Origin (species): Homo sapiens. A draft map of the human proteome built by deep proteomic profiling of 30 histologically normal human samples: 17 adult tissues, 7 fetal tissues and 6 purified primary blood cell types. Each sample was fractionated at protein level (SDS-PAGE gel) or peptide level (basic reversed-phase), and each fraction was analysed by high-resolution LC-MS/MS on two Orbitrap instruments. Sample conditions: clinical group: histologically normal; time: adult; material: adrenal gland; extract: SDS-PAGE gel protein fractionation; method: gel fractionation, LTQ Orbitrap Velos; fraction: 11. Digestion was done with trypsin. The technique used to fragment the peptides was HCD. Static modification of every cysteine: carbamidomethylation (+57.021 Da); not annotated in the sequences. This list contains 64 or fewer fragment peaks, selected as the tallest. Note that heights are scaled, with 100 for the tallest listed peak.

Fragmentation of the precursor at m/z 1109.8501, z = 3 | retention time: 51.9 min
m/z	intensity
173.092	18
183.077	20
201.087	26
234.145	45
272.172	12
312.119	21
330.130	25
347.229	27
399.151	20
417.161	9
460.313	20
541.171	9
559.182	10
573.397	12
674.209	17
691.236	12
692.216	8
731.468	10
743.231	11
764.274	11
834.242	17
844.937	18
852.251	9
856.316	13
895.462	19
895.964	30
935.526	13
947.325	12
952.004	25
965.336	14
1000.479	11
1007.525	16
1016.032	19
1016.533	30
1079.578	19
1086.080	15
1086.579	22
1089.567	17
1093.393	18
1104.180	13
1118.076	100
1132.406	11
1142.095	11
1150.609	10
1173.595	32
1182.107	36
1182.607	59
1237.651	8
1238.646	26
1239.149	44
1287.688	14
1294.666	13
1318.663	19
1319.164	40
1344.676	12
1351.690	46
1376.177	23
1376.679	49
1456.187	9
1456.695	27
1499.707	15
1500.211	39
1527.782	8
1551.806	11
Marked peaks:
- 1118.076: y23^2
- 1182.607: y24^2 M+1
- 1376.679: y27^2 M+1
- 1351.690: y15
- 234.145: y2
- 1239.149: y25^2 M+1
- 1319.164: y26^2 M+1
- 1500.211: y29^2 M+1
- 1182.107: y24^2
- 1173.595: y24-NH3^2
- 895.964: y19^2 M+1
- 1016.533: y21^2 M+1
- 347.229: y3
- 1456.695: y28^2 M+1
- 201.087: b2
- 1238.646: y25^2
- 952.004: y20^2
- 330.130: b3
- 1376.177: y27^2
- 1086.579: y23-CH4SO^2 M+1
- 312.119: b3-H2O
- 399.151: b4-H2O
- 460.313: y4
- 183.077: b2-H2O
- 1016.032: y21^2
- 1318.663: y26^2
- 1079.578: y11
- 895.462: y19^2
- 1093.393: b9
- 173.092: a2
- 844.937: y18^2
- 1089.567: y22^2
- 674.209: b6-H2O
- 834.242: b7-H2O
- 1007.525: y21-NH3^2
- 1499.707: y29^2
- 1086.080: y23-CH4SO^2
- 965.336: b8
- 1287.688: y15-CH4SO
- 1104.180: precursor-NH3^3
- 1294.666: y14
- 935.526: y9
- 947.325: b8-H2O
- 573.397: y5
- 1551.806: y17
- 1132.406: b10-H2O
- 559.182: b5-H2O
- 731.468: y7
- 417.161: b4
- 1456.187: y28^2
- 852.251: b7
- 1237.651: y13
- 692.216: b6
Likeliest peptide: EAESCDCLQGFQLTHSLGGGTGSGM(+15.99)GTLLLSK
Confidence: tentative
Also possible: EAESCDCLQGFQLTHSLGGGTGSGM(+15.99)GTLLISK (tentative)
Leucine and isoleucine cannot be told apart here.